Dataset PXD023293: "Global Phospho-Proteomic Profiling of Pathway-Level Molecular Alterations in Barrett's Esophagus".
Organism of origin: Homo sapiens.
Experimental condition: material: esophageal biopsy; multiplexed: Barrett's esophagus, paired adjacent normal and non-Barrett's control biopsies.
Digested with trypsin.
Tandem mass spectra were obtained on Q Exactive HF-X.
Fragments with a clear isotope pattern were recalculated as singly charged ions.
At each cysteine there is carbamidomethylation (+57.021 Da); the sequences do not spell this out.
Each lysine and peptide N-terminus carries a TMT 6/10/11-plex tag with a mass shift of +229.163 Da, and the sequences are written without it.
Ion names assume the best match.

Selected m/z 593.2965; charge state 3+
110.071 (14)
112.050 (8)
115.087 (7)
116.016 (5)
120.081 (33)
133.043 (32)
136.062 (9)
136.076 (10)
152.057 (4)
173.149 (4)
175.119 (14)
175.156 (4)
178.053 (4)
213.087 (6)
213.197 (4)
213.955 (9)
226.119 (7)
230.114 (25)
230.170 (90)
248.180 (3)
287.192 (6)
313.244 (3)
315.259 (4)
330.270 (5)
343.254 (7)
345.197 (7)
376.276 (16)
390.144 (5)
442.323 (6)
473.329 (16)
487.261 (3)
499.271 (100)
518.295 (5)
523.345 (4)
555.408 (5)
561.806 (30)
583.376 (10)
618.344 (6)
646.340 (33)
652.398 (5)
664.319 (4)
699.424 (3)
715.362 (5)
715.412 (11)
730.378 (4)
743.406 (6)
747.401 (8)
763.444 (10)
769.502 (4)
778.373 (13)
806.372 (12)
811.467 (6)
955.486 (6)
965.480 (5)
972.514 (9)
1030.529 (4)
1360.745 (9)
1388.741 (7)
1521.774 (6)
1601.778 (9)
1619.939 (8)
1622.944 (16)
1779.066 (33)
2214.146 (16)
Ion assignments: imm F 120.08 | imm C(cam) 133.04 | y2-NH3 213.09 | y2 230.11 | whole tag 230.17 | b1 287.19 | y3 390.14 | b3 499.27 | internal PQK 583.38 | a4 618.34 | b4 646.34 | y4-NH3 730.38 | internal CPQK 743.41 | y4 747.40 | a5 778.37 | b5 806.37 | y6-NH3 955.49 | y6 972.51 | a8 1360.75 | b8 1388.74
Sequence: GPDFCPQKCPN
How sure: near certain, 99%
Chemical formula: C71[13C]8H122N18[15N]2O22S2; Mass error: -0.9 ppm; Matched intensity: 54%; Backbone bonds with an ion: 7 of 10; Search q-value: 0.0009; Protein: Mucin-5AC (MUC5AC, P98088); Residues: 330-340; Organism: Homo sapiens; Peptide ends: one end was not made by the enzyme